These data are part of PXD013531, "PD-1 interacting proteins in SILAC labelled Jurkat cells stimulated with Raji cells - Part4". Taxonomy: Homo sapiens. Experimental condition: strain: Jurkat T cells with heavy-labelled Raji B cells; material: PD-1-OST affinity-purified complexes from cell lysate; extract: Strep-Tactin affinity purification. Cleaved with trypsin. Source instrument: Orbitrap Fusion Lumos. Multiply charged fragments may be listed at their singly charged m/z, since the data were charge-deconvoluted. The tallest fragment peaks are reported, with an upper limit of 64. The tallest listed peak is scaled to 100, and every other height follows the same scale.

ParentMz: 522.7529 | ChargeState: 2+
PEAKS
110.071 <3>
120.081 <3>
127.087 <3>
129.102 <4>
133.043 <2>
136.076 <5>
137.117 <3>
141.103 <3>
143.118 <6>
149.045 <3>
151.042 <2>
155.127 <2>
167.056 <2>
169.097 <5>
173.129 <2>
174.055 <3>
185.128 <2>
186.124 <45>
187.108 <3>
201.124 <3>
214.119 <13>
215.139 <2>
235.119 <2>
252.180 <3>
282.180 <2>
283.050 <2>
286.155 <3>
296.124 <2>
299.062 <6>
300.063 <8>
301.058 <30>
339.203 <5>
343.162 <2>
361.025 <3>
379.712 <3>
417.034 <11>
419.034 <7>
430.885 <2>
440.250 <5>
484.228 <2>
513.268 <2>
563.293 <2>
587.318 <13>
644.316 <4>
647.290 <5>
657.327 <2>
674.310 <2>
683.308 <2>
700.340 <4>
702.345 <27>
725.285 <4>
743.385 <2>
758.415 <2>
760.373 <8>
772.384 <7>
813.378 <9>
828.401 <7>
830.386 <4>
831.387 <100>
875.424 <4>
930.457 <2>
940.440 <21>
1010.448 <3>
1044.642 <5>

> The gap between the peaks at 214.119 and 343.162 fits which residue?
That is a gap of 129.043, so it matches glutamate (E) (residue mass 129.043).

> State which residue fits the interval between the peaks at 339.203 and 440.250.
A difference of 101.047 is observed; it matches threonine (T), residue mass 101.048.

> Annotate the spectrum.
{"185.13": "y1", "282.18": "y2", "339.20": "y3", "440.25": "y4", "587.32": "y5", "702.35": "y6", "831.39": "y7", "930.46": "y8", "214.12": "b2", "343.16": "b3", "813.38": "y7-H2O", "186.12": "a2", "120.08": "imm. F"}

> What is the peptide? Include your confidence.
NVEDFTGPR[Label:13C(6)15N(4)]
Certainty: confident, 99%

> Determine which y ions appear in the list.
y1, y2, y3, y4, y5, y6, y7 and y8.

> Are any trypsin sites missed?
Missed cleavages: none.

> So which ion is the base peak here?
The peak at m/z 831.387 is y7: the last 7 residues (EDFTGPR), charge 1+.